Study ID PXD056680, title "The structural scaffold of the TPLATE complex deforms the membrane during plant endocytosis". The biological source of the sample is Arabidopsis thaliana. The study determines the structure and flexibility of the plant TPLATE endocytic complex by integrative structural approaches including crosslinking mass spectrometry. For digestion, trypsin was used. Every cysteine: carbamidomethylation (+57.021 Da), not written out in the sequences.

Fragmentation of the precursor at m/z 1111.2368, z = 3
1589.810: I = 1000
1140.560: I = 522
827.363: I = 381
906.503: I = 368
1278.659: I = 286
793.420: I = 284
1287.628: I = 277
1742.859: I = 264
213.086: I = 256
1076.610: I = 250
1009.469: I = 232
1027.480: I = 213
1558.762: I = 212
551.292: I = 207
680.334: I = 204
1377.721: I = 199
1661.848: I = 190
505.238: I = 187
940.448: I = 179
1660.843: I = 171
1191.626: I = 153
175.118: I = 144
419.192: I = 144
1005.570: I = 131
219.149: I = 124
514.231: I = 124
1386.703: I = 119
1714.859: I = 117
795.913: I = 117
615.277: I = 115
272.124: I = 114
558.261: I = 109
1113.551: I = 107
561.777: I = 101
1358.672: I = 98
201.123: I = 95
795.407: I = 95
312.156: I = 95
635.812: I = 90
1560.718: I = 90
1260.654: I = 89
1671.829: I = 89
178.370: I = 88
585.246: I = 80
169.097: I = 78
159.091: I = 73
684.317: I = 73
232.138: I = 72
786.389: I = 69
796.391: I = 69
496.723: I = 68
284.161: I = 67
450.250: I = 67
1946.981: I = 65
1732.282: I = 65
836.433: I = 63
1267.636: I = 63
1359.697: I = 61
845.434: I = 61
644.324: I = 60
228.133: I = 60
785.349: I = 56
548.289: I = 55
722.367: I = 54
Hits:
* RASENGPDLSIFVGDLAPDVSDAVLLETFAGR | firm
PTMs: none
Precursor mass error: +4.6 ppm
Bond coverage: 24 of 31
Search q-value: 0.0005
Neutral mass: 3330.689 Da
Fragment ions:
1589.810: I = 1000 y15
1140.560: I = 522 b11
827.363: I = 381 b8
906.503: I = 368 y8
1278.659: I = 286 y12
793.420: I = 284 y7
1287.628: I = 277 b12
1742.859: I = 264 b17
213.086: I = 256 int PD
1076.610: I = 250 y10
1009.469: I = 232 b10-H2O
1027.480: I = 213 b10
1558.762: I = 212 b15
551.292: I = 207 y5
680.334: I = 204 y6
1377.721: I = 199 y13
1661.848: I = 190 y16 iso1
505.238: I = 187 b10-H2O^2
940.448: I = 179 b9
1660.843: I = 171 y16
1191.626: I = 153 y11
175.118: I = 144 y1
419.192: I = 144 int FVGD
1005.570: I = 131 y9
219.149: I = 124 none
514.231: I = 124 none
1386.703: I = 119 b13
1714.859: I = 117 none
795.913: I = 117 y15^2 iso1
615.277: I = 115 b6
272.124: I = 114 int VGD
558.261: I = 109 b5
1113.551: I = 107 none
561.777: I = 101 b11-H2O^2
1358.672: I = 98 none
201.123: I = 95 int LS
795.407: I = 95 y15^2
312.156: I = 95 int PDV
635.812: I = 90 b12-NH3^2
1560.718: I = 90 none
1260.654: I = 89 y12-H2O
1671.829: I = 89 b16
178.370: I = 88 none
585.246: I = 80 int PDVSDA
169.097: I = 78 int AP
159.091: I = 73 none
684.317: I = 73 none
232.138: I = 72 y2
786.389: I = 69 none
796.391: I = 69 none
496.723: I = 68 none
284.161: I = 67 none
450.250: I = 67 y4
1946.981: I = 65 none
1732.282: I = 65 none
836.433: I = 63 b16^2
1267.636: I = 63 none
1359.697: I = 61 none
845.434: I = 61 none
644.324: I = 60 b12^2
228.133: I = 60 none
785.349: I = 56 none
548.289: I = 55 none
722.367: I = 54 b14^2